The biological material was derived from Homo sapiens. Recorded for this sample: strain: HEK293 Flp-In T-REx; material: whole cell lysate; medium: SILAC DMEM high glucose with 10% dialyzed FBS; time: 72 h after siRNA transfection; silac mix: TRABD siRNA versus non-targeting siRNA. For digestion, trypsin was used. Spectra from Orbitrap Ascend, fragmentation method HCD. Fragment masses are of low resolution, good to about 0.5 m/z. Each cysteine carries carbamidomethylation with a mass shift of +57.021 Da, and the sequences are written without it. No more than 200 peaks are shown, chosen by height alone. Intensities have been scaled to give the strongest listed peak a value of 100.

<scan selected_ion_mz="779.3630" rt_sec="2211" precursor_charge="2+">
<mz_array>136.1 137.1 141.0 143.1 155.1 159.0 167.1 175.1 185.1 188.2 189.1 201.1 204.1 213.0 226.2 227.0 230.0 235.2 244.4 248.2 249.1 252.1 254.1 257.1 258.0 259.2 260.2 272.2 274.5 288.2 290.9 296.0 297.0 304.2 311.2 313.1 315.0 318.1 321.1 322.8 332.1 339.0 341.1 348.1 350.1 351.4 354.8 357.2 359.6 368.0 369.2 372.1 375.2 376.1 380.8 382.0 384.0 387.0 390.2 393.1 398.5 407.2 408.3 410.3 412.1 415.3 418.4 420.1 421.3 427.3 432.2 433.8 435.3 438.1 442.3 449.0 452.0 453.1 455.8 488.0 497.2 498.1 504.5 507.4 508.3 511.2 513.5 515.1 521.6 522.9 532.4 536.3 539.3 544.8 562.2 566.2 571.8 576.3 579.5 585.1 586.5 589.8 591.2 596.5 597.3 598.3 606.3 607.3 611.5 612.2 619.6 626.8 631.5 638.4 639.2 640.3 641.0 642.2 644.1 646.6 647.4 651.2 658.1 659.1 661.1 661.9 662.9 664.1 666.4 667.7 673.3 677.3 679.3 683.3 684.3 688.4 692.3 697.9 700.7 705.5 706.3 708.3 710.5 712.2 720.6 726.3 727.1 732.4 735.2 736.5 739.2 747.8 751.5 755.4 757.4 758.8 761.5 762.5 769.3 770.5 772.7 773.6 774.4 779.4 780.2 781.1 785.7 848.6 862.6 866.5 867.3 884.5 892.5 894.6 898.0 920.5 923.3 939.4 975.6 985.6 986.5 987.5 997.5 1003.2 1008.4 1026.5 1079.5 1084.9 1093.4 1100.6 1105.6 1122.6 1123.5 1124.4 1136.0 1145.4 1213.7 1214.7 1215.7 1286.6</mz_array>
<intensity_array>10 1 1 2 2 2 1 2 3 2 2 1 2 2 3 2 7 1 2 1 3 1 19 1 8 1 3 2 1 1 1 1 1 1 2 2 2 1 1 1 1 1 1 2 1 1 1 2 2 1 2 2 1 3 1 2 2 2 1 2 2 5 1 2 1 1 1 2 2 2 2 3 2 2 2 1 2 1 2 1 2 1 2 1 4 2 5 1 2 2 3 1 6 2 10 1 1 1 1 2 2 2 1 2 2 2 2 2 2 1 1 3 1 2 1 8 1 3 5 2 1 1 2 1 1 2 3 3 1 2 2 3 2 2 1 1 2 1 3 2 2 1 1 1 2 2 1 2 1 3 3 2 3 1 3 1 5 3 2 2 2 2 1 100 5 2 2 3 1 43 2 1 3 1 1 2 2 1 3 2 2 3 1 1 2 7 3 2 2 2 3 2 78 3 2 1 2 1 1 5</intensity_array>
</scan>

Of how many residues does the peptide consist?
13 amino acid residues.

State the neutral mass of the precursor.
The neutral mass is 1556.711 Da, from (m/z − 1.00728) × 2.

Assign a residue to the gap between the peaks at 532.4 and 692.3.
A residue mass of 160.0, that of cysteine (C) with carbamidomethylation, matches the observed gap of 159.9.

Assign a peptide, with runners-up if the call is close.
ASLYPCPETPQER(+10)
Certainty: very strong, 99%

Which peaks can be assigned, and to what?
136.1 [Y immonium], 159.0 [b2+], 185.1 [y1+], 254.1 [b3-H2O+], 272.2 [b3+], 435.3 [b4+], 442.3 [y3+], 532.4 [b5+], 539.3 [y4+], 562.2 [y9++], 640.3 [y5+], 692.3 [b6+], 866.5 [y7+], 1026.5 [y8+], 1105.6 [y9-H2O+], 1123.5 [y9+], 1124.4 [y9+ 13C], 1286.6 [y10+]

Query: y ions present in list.
y1, y3, y4, y5, y7, y8, y9 and y10.